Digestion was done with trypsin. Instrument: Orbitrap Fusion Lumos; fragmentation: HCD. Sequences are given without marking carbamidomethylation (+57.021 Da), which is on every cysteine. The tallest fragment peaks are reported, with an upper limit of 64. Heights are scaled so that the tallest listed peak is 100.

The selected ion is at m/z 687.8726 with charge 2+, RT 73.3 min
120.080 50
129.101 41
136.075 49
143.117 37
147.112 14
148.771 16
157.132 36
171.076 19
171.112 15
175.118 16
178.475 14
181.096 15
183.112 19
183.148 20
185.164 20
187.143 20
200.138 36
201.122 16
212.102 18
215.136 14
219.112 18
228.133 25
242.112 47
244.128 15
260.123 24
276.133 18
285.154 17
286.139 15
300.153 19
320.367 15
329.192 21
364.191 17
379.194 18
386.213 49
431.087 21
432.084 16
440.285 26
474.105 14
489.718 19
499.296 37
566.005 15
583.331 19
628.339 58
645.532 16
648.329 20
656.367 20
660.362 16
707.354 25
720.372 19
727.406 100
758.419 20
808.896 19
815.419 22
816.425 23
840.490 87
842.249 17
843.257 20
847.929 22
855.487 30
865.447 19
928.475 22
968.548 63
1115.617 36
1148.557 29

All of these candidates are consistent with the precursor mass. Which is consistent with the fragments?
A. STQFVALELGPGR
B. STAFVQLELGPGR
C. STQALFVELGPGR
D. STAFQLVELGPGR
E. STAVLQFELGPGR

Choose D, STAFQLVELGPGR. The b and y ions that match come to 5 for A, 8 for B, 7 for C, 11 for D and 7 for E.

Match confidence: 99%
Peak assignments:
  120.080 immonium F
  171.076 b2-H2O
  175.118 y1
  212.102 int GPG
  242.112 b3-H2O
  260.123 b3
  300.153 int ELG
  329.192 y3
  386.213 y4
  499.296 y5
  628.339 y6
  648.329 b6
  727.406 y7
  840.490 y8
  968.548 y9
  1115.617 y10